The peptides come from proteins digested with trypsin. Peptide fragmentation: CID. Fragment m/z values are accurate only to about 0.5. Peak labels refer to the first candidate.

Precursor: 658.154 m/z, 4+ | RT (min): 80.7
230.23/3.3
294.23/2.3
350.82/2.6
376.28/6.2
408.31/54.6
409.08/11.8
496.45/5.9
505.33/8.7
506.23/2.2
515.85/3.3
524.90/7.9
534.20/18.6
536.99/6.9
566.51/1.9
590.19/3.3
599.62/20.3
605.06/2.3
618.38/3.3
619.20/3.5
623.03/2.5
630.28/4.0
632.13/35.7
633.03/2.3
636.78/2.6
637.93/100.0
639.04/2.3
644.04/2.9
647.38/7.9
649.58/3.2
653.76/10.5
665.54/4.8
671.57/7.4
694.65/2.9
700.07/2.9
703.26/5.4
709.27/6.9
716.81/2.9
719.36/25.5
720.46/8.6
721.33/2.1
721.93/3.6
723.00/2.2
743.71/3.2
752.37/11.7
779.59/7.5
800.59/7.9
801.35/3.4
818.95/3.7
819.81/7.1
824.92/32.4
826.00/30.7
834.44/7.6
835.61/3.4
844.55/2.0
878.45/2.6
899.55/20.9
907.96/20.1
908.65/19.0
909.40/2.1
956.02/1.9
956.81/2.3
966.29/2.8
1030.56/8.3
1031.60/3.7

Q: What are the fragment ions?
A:
ion	m/z
y1 +K[TMT6plex]	376.28
y2 +E	505.33
y3 +L	618.38
y4 +T	719.36
y5 +D	834.44
y7 +PV	1030.56
y7^2	515.85
y10^2 +GK[TMT6plex]I	779.59
y12^2 +QE	907.96
b3^2 +[TMT6plex]-K[TMT6plex]ID	408.31
b8^2	800.59
b8^3	534.20
b10^3 +PV	599.62
b11^3 +D	637.93
b14^3 +TLE	752.37
parent-H2O^4	653.76
y2 13C	506.23
y4 13C	720.46
y5 13C	835.61
y7 13C	1031.60

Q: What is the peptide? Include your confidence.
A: [TMT6plex]-K[TMT6plex]IDQEGK[TMT6plex]IPVDTLEK[TMT6plex]
Reliability: 99%

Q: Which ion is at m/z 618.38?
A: Peak m/z 618.38 -> y3: the last 3 residues (LEK), charge 1+.

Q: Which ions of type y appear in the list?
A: y1, y2, y3, y4, y5, y7, y10 and y12.